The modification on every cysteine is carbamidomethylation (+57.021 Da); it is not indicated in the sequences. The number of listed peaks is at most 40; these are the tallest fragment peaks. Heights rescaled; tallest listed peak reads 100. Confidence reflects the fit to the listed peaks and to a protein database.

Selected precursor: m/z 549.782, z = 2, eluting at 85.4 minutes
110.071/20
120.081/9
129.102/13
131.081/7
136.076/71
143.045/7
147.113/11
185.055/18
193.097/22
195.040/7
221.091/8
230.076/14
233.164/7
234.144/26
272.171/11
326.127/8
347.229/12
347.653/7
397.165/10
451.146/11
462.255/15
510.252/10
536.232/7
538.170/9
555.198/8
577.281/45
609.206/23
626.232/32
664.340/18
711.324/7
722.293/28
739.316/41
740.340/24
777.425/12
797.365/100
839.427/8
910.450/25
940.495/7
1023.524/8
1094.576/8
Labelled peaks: 136.08: immonium Y | 664.34: y(6) | 777.43: y(7) | 120.08: immonium F | 940.50: y(8) | 131.08: a(2)
Top candidate: SAYLDVAGFR (0.75); or another sequence or form (0.25)
Measured neutral mass: 1097.549 Da

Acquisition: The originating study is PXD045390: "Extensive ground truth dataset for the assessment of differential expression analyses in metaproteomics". Proteins were proteolysed with trypsin. Setup: Orbitrap Exploris 480, HCD.